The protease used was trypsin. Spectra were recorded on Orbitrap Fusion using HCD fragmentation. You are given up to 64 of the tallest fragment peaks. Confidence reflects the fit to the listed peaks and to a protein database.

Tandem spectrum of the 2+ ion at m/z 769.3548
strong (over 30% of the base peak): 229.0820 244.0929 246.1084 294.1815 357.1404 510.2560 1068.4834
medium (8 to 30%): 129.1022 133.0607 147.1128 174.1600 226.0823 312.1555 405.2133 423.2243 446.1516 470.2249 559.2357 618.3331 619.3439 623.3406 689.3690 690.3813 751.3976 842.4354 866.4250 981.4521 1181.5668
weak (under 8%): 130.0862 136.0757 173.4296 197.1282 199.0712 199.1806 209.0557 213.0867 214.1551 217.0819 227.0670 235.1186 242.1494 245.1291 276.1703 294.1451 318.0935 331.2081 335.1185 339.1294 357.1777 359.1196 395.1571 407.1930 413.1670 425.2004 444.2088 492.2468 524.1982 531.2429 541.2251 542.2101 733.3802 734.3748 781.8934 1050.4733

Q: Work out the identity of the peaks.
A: 129.1022: y1-H2O | 130.0862: y1-NH3 | 147.1128: y1 | 199.0712: internal SE-H2O | 214.1551: internal QL-CO | 217.0819: internal SE | 229.0820: b2 | 242.1494: internal QL | 244.0929: internal DQ | 276.1703: y2-H2O | 294.1815: y2 | 318.0935: internal SDD | 339.1294: b3-H2O | 357.1404: b3 | 357.1777: internal DQL | 359.1196: internal DDQ | 405.2133: y3-H2O | 423.2243: y3 | 425.2004: y7-NH3²⁺ | 444.2088: internal DQLS | 446.1516: internal SDDQ | 470.2249: b4 | 492.2468: y4-H2O | 510.2560: y4 | 623.3406: y5 | 734.3748: y6-NH3 | 751.3976: y6 | 866.4250: y7 | 981.4521: y8 | 1050.4733: y9-H2O | 1068.4834: y9 | 1181.5668: y10

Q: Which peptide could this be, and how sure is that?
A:
- (ac)-ADQLSDDQISEFK (99%)

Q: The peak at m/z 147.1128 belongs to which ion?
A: Ion: y1. m/z: 147.1128. Corresponds to the last residue (K), charge 1+.

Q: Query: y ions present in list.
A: y1, y2, y3, y4, y5, y6, y7, y8, y9 and y10.

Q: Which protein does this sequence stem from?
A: Calmodulin (B2CNC1, Beta vulgaris), residues 2 to 14.

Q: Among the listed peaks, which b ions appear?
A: b2, b3 and b4.